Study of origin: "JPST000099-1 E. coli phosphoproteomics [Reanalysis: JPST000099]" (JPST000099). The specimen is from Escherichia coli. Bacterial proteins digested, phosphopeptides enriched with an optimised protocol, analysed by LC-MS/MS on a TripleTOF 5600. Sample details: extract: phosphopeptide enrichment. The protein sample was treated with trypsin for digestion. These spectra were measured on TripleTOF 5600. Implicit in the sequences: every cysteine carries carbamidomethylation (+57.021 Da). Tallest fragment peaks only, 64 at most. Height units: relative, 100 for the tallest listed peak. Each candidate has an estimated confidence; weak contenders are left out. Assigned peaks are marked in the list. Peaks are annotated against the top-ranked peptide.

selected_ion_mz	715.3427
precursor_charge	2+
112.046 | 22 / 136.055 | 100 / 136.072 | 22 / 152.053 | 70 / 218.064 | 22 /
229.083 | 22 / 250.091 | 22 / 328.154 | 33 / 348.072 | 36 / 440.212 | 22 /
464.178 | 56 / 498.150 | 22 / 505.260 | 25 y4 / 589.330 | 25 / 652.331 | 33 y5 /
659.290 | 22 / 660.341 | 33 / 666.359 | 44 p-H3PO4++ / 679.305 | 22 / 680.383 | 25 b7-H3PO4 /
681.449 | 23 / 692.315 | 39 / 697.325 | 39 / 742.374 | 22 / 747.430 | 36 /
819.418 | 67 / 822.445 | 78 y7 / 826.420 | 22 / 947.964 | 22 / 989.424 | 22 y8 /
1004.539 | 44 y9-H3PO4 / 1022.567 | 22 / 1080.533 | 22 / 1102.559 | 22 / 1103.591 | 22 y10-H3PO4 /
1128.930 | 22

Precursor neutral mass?
1428.671 Da, found by subtracting 1.00728 from the m/z and multiplying the difference by 2.

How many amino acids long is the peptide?
12 amino acid residues.

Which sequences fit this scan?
{"NNVLS(ph)GLFCGLR": "99%"}